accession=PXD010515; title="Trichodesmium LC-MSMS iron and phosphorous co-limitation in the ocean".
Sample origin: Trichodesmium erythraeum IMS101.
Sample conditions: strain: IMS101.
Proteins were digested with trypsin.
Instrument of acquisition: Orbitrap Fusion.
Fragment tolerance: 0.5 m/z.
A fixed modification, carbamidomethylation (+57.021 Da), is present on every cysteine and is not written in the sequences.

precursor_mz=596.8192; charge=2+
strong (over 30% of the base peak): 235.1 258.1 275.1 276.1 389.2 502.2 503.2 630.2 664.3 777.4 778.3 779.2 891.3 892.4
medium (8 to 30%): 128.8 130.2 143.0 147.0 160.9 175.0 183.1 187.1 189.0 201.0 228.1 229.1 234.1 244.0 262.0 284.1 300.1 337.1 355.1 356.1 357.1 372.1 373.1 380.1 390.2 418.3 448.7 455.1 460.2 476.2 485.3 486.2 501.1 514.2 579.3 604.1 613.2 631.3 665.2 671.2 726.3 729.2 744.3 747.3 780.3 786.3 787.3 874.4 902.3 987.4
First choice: STINFQLNQK (very high, 99%)
PTMs: none
Elemental formula: C52H85N15O17
Cleavages seen: 8 of 9
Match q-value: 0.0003
Species: Trichodesmium erythraeum
Precursor neutral mass: 1191.624 Da
Residues the ladder does not order: S1-T2
Marked peaks:
147.0	y1+
275.1	y2+
389.2	y3+
502.2	y4+
630.2	y5+
777.4	y6+
891.3	y7+
503.2	y8++
189.0	b2+
258.1	y2-NH3+
372.1	y3-NH3+
613.2	y5-NH3+
874.4	y7-NH3+
987.4	y8-NH3+
284.1	b3-H2O+
786.3	b7-H2O+
160.9	a2+
390.2	y3+ iso1
892.4	y7+ iso1